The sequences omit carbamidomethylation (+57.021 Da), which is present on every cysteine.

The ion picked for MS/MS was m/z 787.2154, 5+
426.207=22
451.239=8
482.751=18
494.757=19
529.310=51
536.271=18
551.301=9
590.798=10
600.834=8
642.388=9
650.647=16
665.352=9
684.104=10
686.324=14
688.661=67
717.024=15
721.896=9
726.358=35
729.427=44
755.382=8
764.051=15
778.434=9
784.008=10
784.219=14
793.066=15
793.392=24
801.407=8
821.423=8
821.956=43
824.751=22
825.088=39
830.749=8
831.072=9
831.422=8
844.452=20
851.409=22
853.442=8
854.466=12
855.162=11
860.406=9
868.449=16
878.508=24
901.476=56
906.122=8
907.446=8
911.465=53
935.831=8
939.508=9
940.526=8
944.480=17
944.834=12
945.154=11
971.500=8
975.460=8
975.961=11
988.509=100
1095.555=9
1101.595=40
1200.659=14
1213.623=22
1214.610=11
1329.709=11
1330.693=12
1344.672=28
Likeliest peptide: [Carbamyl]-AQRHISDLYEDLRDGHNLISLLEVLSGDSLPREK, almost certain, 99%
Mods: carbamylation on the N-terminus; Theoretical neutral mass: 3931.0188 Da; Mass error: +5.5 ppm; Intensity explained: 70%; Cleavages seen: 20 of 33; Organism: Homo sapiens; Order taken from the database: A1-H4, I5-D7, E10-D11, L12-H16, P31-K34
Annotation: y9 at 988.509, b17+++ at 688.661, y8 at 901.476, b23+++ at 911.465, y4 at 529.310, y6 at 729.427, y15++ at 821.956, y10 at 1101.595, b18+++ at 726.358, y16++ at 878.508, b7 at 851.409, b7++ at 426.207, y7 at 844.452, y9++ at 494.757, b4 at 536.271, b8++ at 482.751, b24+++ at 944.480, b16+++ at 650.647, b22+++ at 868.449, b20+++ at 793.066, b19+++ at 764.051, b11++ at 686.324, y11 at 1200.659, y23+++ at 854.466, y12 at 1329.709, b16++ 13C at 975.961, y10++ at 551.301, y12++ at 665.352, y14++ at 778.434, y5 at 642.388, y13++ at 721.896, b21+++ at 830.749, y25+++ at 935.831, b16++ at 975.460, y11++ at 600.834, y8++ at 451.239

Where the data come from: Sample from Homo sapiens. The sample: strain: U2OS; treatment: hydroxyurea; time: 24 h; extract: His10-SUMO-2 conjugate purification (denaturing). Protein digestion was performed with trypsin. Fragmentation = HCD.